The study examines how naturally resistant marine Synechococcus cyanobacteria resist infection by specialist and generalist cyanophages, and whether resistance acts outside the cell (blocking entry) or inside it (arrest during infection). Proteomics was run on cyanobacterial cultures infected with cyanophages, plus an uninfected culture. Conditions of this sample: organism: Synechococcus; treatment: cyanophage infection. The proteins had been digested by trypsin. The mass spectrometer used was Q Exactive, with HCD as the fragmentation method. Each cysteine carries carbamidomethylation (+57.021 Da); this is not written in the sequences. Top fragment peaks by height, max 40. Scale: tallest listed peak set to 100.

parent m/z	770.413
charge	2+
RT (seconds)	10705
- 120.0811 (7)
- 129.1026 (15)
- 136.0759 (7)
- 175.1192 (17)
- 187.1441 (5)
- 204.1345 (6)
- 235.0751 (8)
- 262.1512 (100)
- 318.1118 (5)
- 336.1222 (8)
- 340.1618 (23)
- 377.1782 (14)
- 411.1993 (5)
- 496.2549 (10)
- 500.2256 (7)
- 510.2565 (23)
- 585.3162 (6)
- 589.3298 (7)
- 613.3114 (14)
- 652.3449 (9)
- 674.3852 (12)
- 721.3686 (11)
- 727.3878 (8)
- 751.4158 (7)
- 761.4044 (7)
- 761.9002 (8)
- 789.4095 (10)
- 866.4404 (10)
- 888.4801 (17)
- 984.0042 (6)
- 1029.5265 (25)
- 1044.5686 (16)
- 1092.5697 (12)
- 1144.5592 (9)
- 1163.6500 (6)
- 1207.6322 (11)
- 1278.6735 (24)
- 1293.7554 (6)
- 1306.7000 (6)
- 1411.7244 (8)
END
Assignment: KGFYGVVDALIN(deam)SR (0.99)
Formula: C70H110N18O21
Cleavages seen: 9 of 13
Precursor neutral mass: 1538.811 Da
Order not shown by the fragments: G2-F3, G5-V6, A9-I11
What each peak is: y2 (262.1512), b12 (1278.6735), y1 (175.1192), y8 (888.4801), y10 (1044.5686), y3 (377.1782), y6 (674.3852), y11 (1207.6322), b4 (496.2549), y7 (789.4095), b8 (866.4404), b6 (652.3449), y13 (1411.7244), parent-17^2 (761.9002), imm F (120.0811), b7 (751.4158), parent-18^2 (761.4044), imm Y (136.0759), b11 (1163.6500)